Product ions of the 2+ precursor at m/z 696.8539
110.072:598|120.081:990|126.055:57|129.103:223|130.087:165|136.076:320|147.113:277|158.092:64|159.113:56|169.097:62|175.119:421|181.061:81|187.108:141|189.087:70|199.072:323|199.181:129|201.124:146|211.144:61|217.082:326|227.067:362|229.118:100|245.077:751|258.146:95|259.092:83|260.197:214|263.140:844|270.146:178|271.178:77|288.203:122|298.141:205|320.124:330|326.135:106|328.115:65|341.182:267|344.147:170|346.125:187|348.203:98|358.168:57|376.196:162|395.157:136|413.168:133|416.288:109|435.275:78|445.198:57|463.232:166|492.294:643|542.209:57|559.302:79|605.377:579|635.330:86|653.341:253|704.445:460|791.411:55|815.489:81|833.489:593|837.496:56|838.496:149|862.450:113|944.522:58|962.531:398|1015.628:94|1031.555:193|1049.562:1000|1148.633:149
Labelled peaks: 175.119 (y1 +R) | 288.203 (y2 +L) | 435.275 (y3 +F) | 492.294 (y4 +G) | 605.377 (y5 +L) | 704.445 (y6 +V) | 833.489 (y7 +E) | 962.531 (y8 +E) | 1049.562 (y9 +S) | 1148.633 (y10 +V) | 245.077 (b2 +ED) | 344.147 (b3 +V) | 158.092 (y1-NH3) | 271.178 (y2-NH3) | 944.522 (y8-H2O) | 1031.555 (y9-H2O) | 227.067 (b2-H2O) | 326.135 (b3-H2O) | 413.168 (b4-H2O) | 542.209 (b5-H2O) | 217.082 (a2) | 159.113 (VS-CO internal) | 169.097 (VS-H2O internal) | 187.108 (VS internal) | 201.124 (EV-CO internal) | 229.118 (EV internal) | 259.092 (EE internal) | 328.115 (SEE-H2O internal) | 346.125 (SEE internal) | 120.081 (imm(F))
Peptide call: EDVSEEVLGFLR
ID confidence: 99%
Could also be: none found
Modified residues: none; Molecular formula: C61H97N15O22; Calculated monoisotopic mass: 1391.6933 Da; Matched intensity: 58%; Bonds covered: 10 of 11; Residues the ladder does not order: E1-D2

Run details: Species listed for the study: Spodoptera frugiperda and Trichoplusia ni. Peptides were produced with trypsin as the protease. Multiply charged fragments may be listed at their singly charged m/z, since the data were charge-deconvoluted.